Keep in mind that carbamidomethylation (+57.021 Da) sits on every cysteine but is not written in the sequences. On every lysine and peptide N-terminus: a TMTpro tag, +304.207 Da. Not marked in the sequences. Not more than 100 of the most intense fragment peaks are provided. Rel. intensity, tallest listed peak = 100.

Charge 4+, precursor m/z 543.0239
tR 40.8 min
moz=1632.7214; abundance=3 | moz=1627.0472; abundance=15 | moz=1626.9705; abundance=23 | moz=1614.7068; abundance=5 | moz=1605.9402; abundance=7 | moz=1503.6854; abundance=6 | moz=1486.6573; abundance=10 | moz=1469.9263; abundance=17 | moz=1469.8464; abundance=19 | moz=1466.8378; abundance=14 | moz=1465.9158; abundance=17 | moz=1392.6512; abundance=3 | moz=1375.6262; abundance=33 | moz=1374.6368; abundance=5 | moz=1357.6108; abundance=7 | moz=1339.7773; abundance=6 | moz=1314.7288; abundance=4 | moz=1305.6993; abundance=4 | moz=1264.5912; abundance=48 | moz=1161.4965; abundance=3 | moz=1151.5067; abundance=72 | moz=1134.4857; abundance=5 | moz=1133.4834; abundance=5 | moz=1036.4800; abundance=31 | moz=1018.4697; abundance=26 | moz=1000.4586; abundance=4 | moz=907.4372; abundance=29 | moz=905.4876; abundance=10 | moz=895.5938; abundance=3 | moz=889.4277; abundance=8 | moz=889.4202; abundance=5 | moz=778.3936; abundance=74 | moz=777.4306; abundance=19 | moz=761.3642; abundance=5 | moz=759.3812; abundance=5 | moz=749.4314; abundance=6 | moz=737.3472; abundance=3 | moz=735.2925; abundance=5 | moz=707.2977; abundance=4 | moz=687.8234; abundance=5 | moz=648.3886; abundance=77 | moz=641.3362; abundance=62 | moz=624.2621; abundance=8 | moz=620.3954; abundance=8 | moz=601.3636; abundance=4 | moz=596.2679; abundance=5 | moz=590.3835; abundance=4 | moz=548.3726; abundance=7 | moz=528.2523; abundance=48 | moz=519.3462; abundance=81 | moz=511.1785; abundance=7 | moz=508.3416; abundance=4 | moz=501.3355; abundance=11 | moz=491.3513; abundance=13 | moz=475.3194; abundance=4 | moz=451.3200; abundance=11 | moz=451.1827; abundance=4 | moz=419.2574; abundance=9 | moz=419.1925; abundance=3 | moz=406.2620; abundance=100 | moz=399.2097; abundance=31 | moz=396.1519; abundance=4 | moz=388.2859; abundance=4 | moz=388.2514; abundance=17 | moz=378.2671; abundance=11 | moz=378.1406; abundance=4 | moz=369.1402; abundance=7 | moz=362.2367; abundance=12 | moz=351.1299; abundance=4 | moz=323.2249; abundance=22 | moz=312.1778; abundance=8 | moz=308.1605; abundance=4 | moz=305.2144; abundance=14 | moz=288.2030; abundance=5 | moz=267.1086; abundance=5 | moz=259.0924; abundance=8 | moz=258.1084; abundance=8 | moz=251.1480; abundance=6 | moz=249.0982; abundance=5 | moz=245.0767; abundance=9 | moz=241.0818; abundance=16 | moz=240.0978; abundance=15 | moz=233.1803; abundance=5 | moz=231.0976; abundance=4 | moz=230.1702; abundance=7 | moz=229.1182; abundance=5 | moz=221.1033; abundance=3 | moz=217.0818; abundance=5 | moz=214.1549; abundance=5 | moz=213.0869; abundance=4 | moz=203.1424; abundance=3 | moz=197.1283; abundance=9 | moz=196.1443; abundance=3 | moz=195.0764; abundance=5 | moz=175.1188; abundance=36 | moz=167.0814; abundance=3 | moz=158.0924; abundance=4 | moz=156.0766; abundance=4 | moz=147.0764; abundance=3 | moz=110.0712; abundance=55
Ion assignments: {"y1 +R": 175.1188, "y2 +H": 312.1778, "y3 +S": 399.2097, "y4 +E": 528.2523, "y5 +L": 641.3362, "y6 +H": 778.3936, "y7 +E": 907.4372, "y8 +E": 1036.4800, "y9 +D": 1151.5067, "y10 +L": 1264.5912, "y11 +Q": 1392.6512, "b1 +T": 406.2620, "b2 +I": 519.3462, "b3 +E": 648.3886, "b4 +E": 777.4306, "b5 +Q": 905.4876, "y1-NH3": 158.0924, "y7-H2O": 889.4277, "y8-H2O": 1018.4697, "y9-NH3": 1134.4857, "y11-NH3": 1375.6262, "y11-H2O^2+": 687.8234, "y12-H2O": 1503.6854, "y13-H2O": 1632.7214, "b2-H2O": 501.3355, "a1": 378.2671, "a2": 491.3513, "a3": 620.3954, "a4": 749.4314, "internal-ES": 217.0818, "internal-LD": 229.1182, "internal-EE-CO": 231.0976, "internal-EQ-H2O": 240.0978, "internal-EE-H2O": 241.0818, "internal-DE": 245.0767, "internal-EH-H2O": 249.0982, "internal-HL": 251.1480, "internal-EQ": 258.1084, "internal-EE": 259.0924, "internal-EH": 267.1086, "internal-EEH-H2O": 378.1406, "internal-EEH": 396.1519, "internal-DEEH": 511.1785, "imm H": 110.0712, "tag ion": 305.2144}
Sequences that fit:
* TIEEQLDEEHLESHR | 0.99
Mass error: -0.2 ppm; Matched intensity: 73%; Cleavages seen: 14 of 14; Measured neutral mass: 2168.066 Da; Order not shown by the fragments: none

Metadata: The material is from Rattus norvegicus. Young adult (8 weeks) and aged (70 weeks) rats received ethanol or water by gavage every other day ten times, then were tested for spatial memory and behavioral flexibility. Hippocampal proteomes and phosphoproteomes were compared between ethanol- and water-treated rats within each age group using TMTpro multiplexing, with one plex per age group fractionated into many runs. The proteins were cleaved with trypsin. The experiment used Q Exactive HF as its mass spectrometer.